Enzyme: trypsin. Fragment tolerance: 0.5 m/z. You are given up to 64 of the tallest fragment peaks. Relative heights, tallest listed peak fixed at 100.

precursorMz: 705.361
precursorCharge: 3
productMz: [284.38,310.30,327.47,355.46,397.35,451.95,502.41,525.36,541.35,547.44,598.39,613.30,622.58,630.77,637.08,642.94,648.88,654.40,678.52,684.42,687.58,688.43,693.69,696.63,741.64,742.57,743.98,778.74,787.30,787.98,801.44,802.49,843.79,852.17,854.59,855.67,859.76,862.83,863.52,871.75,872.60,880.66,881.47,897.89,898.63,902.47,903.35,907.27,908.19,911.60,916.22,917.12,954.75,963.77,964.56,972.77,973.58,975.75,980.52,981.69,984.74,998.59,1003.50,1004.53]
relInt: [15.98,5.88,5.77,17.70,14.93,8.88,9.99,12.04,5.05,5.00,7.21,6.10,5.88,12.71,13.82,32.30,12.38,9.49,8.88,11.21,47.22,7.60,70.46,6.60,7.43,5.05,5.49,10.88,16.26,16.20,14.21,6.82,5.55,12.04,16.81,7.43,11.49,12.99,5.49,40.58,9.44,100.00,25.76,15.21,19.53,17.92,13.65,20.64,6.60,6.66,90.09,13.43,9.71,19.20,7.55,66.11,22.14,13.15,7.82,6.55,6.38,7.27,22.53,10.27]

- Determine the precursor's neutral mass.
  2113.061 Da = 3 × (m/z − 1.00728).

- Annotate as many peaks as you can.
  {"y2": 310.30, "y3": 397.35, "y4": 525.36, "y5": 654.40, "y6": 801.44, "y7": 902.47, "y7++": 451.95, "y8": 1003.50, "y8++": 502.41, "y11++": 630.77, "y12++": 687.58, "y13++": 743.98, "y15++": 852.17, "y16++": 880.66, "y17++": 916.22, "y18++": 972.77, "b3": 284.38, "b4": 355.46, "b6": 541.35, "b8": 741.64, "b9": 854.59, "b10": 911.60, "b11": 998.59, "b17++": 859.76, "b19++": 984.74, "y12-H2O++": 678.52, "y16-H2O++": 871.75, "b12-H2O++": 547.44, "b19-H2O++": 975.75, "y6 isotope": 802.49, "b9 isotope": 855.67, "y8 isotope": 1004.53}

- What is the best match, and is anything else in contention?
  1) GLLAGESLLGSLTTM[+15.9949]EQSYK: almost certain

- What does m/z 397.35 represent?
  At m/z 397.35: y3, corresponding to the last 3 residues (SYK), charge 1+.

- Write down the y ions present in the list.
  y2, y3, y4, y5, y6, y7, y8, y11, y12, y13, y15, y16, y17 and y18.

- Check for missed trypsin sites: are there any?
  Zero missed sites.